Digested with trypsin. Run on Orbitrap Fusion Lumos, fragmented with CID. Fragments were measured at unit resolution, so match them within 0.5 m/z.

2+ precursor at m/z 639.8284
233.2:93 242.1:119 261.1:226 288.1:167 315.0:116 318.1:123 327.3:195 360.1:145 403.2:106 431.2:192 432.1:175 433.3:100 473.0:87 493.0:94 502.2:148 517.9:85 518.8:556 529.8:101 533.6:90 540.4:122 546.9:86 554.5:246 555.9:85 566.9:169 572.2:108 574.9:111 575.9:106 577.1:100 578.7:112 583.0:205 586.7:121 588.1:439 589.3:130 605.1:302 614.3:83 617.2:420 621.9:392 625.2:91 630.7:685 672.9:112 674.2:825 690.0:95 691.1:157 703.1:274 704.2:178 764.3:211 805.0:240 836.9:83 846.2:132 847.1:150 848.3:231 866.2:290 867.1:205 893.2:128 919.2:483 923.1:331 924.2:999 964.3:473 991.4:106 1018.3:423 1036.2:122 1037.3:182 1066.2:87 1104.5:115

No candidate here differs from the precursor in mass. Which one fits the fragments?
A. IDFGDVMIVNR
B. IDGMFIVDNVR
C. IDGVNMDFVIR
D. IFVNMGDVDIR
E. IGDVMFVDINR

IFVNMGDVDIR, candidate D.

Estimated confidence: very high, 99%
Identified fragments:
288.1  y2
502.2  y4
617.2  y5
674.2  y6
919.2  y8
1018.3  y9
261.1  b2
360.1  b3
605.1  b5
991.4  b9
1104.5  b10
588.1  b5-NH3
403.2  y3 or y7^2+
630.7  precursor-H2O^2+
589.3  b5-NH3 isotope